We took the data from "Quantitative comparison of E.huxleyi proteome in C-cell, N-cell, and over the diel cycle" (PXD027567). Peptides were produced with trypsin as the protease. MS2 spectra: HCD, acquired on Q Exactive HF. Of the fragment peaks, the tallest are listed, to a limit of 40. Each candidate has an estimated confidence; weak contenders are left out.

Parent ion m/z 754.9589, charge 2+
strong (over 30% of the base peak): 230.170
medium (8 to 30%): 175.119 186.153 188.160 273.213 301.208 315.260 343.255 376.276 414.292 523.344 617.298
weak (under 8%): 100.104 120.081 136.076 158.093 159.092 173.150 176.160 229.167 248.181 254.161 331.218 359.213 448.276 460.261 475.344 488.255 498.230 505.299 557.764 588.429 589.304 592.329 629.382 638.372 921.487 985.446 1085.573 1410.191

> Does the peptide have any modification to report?
Yes. Modification entry: a TMT 6/10/11-plex tag on the N-terminus and a TMT 6/10/11-plex tag on K9.

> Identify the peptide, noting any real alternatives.
[TMT6plex]-LATNYELVK[TMT6plex] [high]

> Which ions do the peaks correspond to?
imm(Y) = 136.076, cleaved tag = 230.170, a1 = 315.260, b1 = 343.255, y1 = 376.276, b2 = 414.292, y2 = 475.344, y3 = 588.429, b4 = 629.382, b6 = 921.487
Probable second peptide in the scan: [TMT6plex]-AFGSYDDFK[TMT6plex] [z=2] - b2 = 448.276, b3 = 505.299, y2 = 523.344, b4 = 592.329, y3 = 638.372, b7 = 985.446